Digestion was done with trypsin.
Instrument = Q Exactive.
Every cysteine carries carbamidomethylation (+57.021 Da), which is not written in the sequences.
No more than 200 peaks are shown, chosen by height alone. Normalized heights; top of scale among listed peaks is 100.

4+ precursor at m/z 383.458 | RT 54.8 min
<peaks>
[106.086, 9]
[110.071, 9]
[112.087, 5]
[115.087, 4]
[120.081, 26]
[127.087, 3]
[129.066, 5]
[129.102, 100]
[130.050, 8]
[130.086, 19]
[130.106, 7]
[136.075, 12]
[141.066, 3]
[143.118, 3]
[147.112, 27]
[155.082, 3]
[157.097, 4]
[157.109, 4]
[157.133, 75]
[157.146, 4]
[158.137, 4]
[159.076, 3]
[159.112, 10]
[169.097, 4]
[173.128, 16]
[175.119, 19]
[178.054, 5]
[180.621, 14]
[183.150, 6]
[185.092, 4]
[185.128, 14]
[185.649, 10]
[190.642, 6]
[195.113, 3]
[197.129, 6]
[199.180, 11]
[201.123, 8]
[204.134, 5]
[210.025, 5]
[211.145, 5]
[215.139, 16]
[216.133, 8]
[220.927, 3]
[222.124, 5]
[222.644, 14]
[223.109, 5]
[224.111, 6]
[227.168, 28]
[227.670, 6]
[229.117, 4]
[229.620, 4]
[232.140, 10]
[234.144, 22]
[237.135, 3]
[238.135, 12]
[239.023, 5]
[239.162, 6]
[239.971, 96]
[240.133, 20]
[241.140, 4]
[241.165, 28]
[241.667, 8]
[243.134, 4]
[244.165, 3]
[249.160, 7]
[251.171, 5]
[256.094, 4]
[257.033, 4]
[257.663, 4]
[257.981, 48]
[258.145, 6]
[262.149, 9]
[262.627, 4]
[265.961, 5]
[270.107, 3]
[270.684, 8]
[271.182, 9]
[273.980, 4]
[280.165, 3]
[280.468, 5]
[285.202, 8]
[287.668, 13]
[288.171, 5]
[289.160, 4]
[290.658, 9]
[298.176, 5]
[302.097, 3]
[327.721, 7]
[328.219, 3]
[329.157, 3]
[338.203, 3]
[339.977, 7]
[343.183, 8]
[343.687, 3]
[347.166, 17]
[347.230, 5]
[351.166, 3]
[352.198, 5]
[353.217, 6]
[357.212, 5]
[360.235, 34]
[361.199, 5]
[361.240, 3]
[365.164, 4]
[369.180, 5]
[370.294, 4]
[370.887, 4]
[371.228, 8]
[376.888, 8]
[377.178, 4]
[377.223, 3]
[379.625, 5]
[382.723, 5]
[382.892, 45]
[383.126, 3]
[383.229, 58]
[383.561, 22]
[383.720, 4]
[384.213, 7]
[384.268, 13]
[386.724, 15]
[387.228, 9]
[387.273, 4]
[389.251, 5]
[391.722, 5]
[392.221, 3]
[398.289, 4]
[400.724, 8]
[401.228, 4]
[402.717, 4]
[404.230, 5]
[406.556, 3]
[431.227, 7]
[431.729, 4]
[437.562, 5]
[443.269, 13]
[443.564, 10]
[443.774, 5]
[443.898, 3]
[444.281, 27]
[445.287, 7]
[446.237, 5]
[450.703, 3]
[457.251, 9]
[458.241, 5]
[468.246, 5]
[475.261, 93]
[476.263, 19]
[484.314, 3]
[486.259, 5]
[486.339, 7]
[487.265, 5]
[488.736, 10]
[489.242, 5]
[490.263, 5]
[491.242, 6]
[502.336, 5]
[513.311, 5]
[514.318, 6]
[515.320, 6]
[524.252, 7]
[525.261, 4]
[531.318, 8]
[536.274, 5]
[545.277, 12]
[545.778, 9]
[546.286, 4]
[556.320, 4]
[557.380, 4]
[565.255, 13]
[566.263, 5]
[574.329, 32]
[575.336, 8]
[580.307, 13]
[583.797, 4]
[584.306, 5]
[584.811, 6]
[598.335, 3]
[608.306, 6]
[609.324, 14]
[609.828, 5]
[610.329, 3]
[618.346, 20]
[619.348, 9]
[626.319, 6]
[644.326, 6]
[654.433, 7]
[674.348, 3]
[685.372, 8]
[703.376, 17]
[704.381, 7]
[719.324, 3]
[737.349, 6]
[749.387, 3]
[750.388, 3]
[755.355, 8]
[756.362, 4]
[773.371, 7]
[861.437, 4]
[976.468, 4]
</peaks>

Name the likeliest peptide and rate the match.
ALEKLDGTEVN[Deamidated]GRK (prob. 0.99)

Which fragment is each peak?
112.087 immonium R-17; 129.102 y1-18; 130.086 y1-17; 130.106 y1-18 isotope; 147.112 y1; 157.133 a2; 158.137 a2 isotope; 180.621 y3^2; 185.128 b2; 229.620 y4-17^2; 238.135 y4^2; 285.202 y2-18; 287.668 y5^2; 288.171 y5^2 isotope; 329.157 int(N[Deamidated]GR); 343.183 y6-18^2; 343.687 y6-18^2 isotope; 353.217 int(LEK-18); 357.212 int(KLD); 360.235 y3; 361.240 y3 isotope; 371.228 int(LEK); 402.717 y7^2; 406.556 y11^3; 431.227 y8^2; 431.729 y8^2 isotope; 457.251 y4-18; 458.241 y4-17; 475.261 y4; 476.263 y4 isotope; 484.314 int(LEKL); 487.265 y13^3; 488.736 y9^2; 489.242 y9^2 isotope; 536.274 y10-18^2; 545.277 y10^2; 545.778 y10^2 isotope; 574.329 y5; 575.336 y5 isotope; 609.324 y11^2; 609.828 y11^2 isotope; 610.329 y11^2 2nd isotope; 703.376 y6; 704.381 y6 isotope; 861.437 y8; 976.468 y9

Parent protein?
Serine/arginine-rich splicing factor 4 (SRSF4, Q08170, Homo sapiens), residues 156 to 169; the same sequence is also encoded elsewhere (other genes: 1).

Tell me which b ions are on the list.
b2.

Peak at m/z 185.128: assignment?
m/z 185.128 = b2; the first 2 residues (AL), charge 1+.

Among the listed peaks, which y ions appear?
y1, y3, y4, y5, y6, y7, y8, y9, y10, y11 and y13.